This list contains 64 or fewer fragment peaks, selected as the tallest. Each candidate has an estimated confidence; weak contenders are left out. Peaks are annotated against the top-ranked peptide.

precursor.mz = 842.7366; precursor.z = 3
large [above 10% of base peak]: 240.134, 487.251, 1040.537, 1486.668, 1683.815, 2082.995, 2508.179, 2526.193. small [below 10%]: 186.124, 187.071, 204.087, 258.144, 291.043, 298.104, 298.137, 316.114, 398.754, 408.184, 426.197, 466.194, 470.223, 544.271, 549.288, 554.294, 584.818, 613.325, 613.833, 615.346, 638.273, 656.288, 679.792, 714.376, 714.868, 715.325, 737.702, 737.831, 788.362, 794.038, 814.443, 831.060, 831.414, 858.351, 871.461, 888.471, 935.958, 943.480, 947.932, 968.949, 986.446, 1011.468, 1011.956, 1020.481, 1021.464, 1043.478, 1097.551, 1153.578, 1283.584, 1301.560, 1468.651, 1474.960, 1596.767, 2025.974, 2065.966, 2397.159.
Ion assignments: 2526.193: p, 2082.995: y18, 1040.537: y9, 487.251: y4, 1486.668: b13, 2065.966: y18-NH3, 426.197: b4-H2O, 1468.651: b13-H2O, 316.114: b3, 935.958: y16++, 2397.159: y21, 470.223: y4-NH3, 656.288: b6, 298.104: b3-H2O, 554.294: int(PEAQK), 615.346: y5, 187.071: b2, 1011.468: b18-H2O++, 737.702: y19+++, 584.818: y10++, 814.443: y7, 1020.481: b18++, 258.144: y2-H2O, 638.273: b6-H2O, 298.137: int(PEA), 943.480: y8, 679.792: b12++
Likeliest peptide: EGEKPDEK[Carbamidomethyl]ESGDKPEAQKPNEK (20%); alternatively EGEKPDEKESGDK[Carbamidomethyl]PEAQKPNEK (15%); alternatively EGEKPDEKE[Carbamidomethyl]SGDKPEAQKPNEK (15%); alternatively EGEKPDE[Carbamidomethyl]KESGDKPEAQKPNEK (15%)
Precursor neutral mass: 2525.188 Da

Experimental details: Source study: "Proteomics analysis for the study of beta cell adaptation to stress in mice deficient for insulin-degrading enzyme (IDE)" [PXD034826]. Source organism: Mus musculus. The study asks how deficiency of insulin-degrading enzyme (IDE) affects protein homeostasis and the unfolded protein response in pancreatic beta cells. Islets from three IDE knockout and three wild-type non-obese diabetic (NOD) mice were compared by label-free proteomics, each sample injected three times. Sample conditions: strain: NOD; material: pancreatic islets. Peptides were produced with trypsin as the protease. The instrument in this experiment was timsTOF. Fragment peaks have been charge-reduced to 1+ wherever their charge could be determined.